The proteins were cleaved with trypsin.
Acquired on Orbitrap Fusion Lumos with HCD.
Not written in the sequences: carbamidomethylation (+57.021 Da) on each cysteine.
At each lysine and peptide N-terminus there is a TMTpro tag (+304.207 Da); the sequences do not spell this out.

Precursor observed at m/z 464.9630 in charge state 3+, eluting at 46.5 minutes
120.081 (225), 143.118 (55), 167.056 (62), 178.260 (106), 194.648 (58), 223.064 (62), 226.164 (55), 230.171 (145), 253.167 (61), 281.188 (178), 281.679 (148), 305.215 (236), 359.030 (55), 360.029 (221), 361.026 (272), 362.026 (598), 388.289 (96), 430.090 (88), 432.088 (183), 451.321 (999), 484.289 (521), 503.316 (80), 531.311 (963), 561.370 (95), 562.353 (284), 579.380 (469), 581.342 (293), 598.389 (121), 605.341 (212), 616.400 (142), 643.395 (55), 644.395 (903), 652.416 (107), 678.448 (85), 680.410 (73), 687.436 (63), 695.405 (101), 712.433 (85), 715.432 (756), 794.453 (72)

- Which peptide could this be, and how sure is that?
  PELAVQK
Match confidence: 99%

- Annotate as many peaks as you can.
  y1++	226.164
y2-NH3++	281.679
tag ion	305.215
y1	451.321
a2	503.316
b2	531.311
y2-H2O	561.370
y2-NH3	562.353
y2	579.380
a3	616.400
b3	644.395
y3	678.448
a4	687.436
b4	715.432

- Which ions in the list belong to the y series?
  y1, y2 and y3.

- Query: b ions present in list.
  b2, b3 and b4.